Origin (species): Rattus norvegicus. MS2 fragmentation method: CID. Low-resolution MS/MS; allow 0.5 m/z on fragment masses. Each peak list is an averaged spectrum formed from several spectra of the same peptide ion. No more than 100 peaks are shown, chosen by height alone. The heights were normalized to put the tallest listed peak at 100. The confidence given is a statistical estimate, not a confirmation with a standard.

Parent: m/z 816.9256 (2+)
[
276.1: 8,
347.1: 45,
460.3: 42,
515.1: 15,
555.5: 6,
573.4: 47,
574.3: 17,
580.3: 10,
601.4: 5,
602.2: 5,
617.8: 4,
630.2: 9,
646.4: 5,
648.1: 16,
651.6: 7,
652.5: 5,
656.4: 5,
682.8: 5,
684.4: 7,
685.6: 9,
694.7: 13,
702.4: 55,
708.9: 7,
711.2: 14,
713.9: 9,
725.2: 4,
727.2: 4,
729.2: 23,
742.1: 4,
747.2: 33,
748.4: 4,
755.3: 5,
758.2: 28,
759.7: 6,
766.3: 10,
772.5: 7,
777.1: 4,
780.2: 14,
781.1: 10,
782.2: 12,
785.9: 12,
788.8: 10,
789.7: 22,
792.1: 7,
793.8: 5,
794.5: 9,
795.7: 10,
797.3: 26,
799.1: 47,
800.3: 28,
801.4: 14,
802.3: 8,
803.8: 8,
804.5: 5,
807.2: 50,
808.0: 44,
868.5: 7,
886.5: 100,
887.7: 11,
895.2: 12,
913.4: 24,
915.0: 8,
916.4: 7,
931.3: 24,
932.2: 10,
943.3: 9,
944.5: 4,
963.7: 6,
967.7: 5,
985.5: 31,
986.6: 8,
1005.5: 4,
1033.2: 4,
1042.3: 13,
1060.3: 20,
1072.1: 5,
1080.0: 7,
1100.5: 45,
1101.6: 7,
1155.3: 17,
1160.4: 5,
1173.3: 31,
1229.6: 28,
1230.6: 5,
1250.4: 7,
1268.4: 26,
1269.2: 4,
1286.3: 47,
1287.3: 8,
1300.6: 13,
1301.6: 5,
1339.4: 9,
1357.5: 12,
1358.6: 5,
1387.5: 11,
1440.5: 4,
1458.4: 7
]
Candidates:
1. TSGSAEDVALEILATR (confidence 0.99)
Formula: C68H117N19O27 | Theoretical neutral mass: 1631.8366 Da
Fragment ions:
y(8) 886.5
y(6) 702.4
y(5) 573.4
y(10) 1100.5
y(3) 347.1
y(4) 460.3
b(8) 747.2
y(9) 985.5
b(12) 1173.3
y(11) 1229.6
y(7)-H2O 797.3
b(13)-H2O 1268.4
b(10)-H2O 913.4
b(10) 931.3
b(8)-H2O 729.2
b(11) 1060.3
y(5) iso1 574.3
b(7) 648.1
b(6)-H2O 515.1
b(11)-H2O 1042.3
y(12) 1300.6
b(14) 1357.5
y(13) 1387.5
y(15)++ 766.3
b(10) iso1 932.2
b(7)-H2O 630.2
y(9) iso1 986.6
y(2) 276.1
y(6)-H2O 684.4
y(10) iso1 1101.6
y(8)-H2O 868.5
y(12) iso1 1301.6
b(14) iso1 1358.6
y(11) iso1 1230.6
b(15)-H2O 1440.5